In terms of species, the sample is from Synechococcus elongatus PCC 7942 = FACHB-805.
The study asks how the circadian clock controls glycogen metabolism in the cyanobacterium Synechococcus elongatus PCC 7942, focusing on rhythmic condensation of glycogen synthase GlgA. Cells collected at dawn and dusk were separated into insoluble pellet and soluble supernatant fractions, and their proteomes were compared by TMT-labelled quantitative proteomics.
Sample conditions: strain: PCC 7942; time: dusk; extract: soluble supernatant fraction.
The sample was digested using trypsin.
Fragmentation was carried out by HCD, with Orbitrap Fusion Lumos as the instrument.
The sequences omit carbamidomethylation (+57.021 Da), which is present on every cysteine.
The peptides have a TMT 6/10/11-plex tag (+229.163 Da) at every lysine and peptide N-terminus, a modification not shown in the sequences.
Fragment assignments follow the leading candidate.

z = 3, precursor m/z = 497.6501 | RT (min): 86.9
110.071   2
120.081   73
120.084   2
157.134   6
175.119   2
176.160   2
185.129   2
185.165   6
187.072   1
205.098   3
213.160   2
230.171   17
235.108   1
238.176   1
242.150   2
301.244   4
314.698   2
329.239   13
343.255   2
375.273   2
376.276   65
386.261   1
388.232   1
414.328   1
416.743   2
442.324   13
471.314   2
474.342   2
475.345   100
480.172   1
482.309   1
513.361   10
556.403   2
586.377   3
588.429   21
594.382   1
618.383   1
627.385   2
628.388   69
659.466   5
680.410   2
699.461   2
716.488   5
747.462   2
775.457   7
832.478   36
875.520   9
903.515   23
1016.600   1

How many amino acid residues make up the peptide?
The peptide is 10 residues long.

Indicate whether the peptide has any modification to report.
Negative.

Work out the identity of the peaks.
376.28 y1; 475.35 y2; 238.18 y2++; 588.43 y3; 659.47 y4; 716.49 y5; 329.24 b1; 442.32 b2; 513.36 b3; 628.39 b4; 775.46 b5; 832.48 b6; 903.52 b7; 1016.60 b8; 699.46 y5-NH3; 301.24 a1; 414.33 a2; 747.46 a5; 875.52 a7; 157.13 int. LA-CO; 185.13 int. LA; 185.17 int. IV-CO; 187.07 int. AD; 205.10 int. FG; 213.16 int. IV; 242.15 int. GAI; 120.08 Imm-F; 230.17 whole tag

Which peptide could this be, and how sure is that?
VLADFGAIVK
Est. probability: 99%
Runners-up: none

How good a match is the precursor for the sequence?
The calculated m/z comes out at 497.6497, for an error of +0.7 ppm.

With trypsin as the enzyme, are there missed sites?
Count: 0.

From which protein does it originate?
Glycine--tRNA ligase beta subunit (glyS, Q31SB9), residues 717 to 726; it is shared, with other genes numbering 1.

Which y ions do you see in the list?
y1, y2, y3, y4 and y5.